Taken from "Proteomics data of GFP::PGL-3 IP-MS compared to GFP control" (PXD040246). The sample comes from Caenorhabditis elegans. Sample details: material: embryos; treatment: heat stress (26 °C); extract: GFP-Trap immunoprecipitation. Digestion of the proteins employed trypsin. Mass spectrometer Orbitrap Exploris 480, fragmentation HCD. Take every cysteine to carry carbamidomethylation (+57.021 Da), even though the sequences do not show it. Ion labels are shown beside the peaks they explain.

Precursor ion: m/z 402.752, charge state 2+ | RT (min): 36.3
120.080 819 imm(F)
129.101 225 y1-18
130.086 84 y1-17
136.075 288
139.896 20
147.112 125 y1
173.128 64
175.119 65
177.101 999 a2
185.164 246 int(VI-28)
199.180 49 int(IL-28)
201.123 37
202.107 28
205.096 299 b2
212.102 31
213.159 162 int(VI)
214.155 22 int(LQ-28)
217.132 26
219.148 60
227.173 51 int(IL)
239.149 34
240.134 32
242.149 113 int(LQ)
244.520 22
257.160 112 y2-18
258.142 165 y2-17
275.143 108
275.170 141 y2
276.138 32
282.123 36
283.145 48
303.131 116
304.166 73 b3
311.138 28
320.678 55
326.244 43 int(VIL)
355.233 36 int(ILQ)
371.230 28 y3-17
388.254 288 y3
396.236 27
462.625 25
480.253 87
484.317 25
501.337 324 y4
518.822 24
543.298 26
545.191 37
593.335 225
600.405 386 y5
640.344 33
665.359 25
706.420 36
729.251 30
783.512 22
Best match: GFVILQK
Confidence: almost certain, 99%
Calculated mass: 803.4905 Da | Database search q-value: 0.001 | From protein: Leucine-Rich Repeat protein (lrr-1, Q19988) | Residues: 28-34 | Taxon: Caenorhabditis elegans